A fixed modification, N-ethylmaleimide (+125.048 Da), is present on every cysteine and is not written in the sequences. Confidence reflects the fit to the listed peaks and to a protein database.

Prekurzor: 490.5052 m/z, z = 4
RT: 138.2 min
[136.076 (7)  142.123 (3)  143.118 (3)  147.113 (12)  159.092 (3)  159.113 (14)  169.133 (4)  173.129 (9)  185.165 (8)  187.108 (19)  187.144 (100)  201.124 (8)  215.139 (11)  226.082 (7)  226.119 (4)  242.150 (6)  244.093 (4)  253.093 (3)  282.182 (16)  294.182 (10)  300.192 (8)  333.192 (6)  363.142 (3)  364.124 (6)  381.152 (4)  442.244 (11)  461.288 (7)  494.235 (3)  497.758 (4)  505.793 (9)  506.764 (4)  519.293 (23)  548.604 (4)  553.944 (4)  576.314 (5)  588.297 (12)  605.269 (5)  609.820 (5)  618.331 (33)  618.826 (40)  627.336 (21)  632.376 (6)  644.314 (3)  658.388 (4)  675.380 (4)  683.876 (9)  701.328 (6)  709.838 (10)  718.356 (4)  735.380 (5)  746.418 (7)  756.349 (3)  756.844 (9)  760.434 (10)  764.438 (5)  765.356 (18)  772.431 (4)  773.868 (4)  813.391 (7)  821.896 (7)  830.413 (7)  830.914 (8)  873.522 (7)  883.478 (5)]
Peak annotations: Y immonium at 136.076, y(1) at 147.113, W immonium at 159.092, a(2) at 173.129, b(2) at 201.124, b(3)-18 at 282.182, b(3) at 300.192, y(2) at 333.192, y(7)^2+ at 442.244, y(3) at 461.288, y(8)-18^2+ at 497.758, y(8)^2+ at 506.764, y(13)^3+ at 553.944, y(4) at 576.314, y(9)^2+ at 588.297, y(5) at 675.380, y(11)-17^2+ at 701.328, y(11)^2+ at 709.838, y(6) at 746.418, y(12)-17^2+ at 765.356, y(12)^2+ at 773.868, y(13)-17^2+ at 821.896, y(13)^2+ at 830.413, y(13)^2+ 13C at 830.914, y(7) at 883.478
Call: LSVLQNEYEHAVDKWK - very strong
Share of listed intensity explained: 31%
Backbone bonds with an ion: 13 of 15
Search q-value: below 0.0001
Order not fixed by the main ion series: L1-S2, N6-E7
Probable co-eluting peptide: TIQDHLQLPQFK, 3+, precursor 489.94. Ions: b(2) at 215.139, y(2) at 294.182, y(4) at 519.293, y(5) at 632.376, y(6) at 760.434, y(7) at 873.522

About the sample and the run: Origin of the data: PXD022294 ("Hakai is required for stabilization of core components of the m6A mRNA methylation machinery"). Species: Drosophila melanogaster. Sample details: strain: S2R+; material: cells; genotype: control knockdown (lacZ dsRNA). Digestion: trypsin. Instrument: Q Exactive Plus, HCD.